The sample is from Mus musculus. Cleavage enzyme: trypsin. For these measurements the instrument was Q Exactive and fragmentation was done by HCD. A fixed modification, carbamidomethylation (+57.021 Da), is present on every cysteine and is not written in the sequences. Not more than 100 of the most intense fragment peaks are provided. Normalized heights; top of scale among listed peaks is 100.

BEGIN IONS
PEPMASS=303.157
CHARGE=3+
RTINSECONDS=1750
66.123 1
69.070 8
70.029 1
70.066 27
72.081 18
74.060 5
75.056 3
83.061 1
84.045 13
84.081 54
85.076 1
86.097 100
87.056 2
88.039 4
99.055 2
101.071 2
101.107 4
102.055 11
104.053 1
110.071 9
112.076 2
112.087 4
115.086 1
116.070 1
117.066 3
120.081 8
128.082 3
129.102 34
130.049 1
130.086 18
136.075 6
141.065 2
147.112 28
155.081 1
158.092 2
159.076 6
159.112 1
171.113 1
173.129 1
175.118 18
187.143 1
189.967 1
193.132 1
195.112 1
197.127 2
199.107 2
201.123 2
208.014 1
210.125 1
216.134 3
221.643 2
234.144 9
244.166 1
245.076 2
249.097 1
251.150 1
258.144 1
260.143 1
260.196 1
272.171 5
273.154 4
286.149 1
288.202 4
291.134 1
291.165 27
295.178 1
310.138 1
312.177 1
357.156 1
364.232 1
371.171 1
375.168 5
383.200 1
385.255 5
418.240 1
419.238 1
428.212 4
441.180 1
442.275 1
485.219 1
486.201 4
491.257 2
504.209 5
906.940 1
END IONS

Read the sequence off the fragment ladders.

The neutral mass of the precursor (m/z 303.157, 3+) is 906.449 Da.

Start at 19.018 (water plus a proton) and follow the y series from the C-terminus:
y1 147.112: +128.094 = K
y2 234.144: +87.032 = S
y3 291.165: +57.021 = G
Subtract the last y ion from the whole peptide (MH+): 616.29 = an unread stretch

In the b series, reading runs from the N-terminus and begins at a proton (1.007):
b2 260.143: +259.136 = maybe K + M; order not shown
b3 375.168: +115.025 = D
b4 504.209: +129.041 = E

Between the cleavages of b 504.209 and y 291.165, by the precursor mass: 113.09 = L/I

Putting the steps together: [259.136]DELGSK. This is not a full sequence. L stands for leucine or isoleucine, which have the same mass.

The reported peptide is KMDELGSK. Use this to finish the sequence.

259.136: KM, 259.135 by calculation
Peptide mass: 906.448 Da (calculated).

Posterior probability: 0.99
Fragment assignments:
imm. L/I 86.097
imm. K-NH3 84.081
y1-H2O 129.102
y1 147.112
y3 291.165
y1-NH3 130.086
imm. E-H2O 84.045
imm. E 102.055
y2 234.144
y1^2 74.060
b4 504.209
b3 375.168
y3-H2O 273.154
b4-H2O 486.201
imm. D 88.039
a1 101.107
y2-H2O 216.134
internal DE 245.076
internal LG 171.113
y5-H2O^2 258.144
imm. M 104.053
b3-H2O 357.156
b2 260.143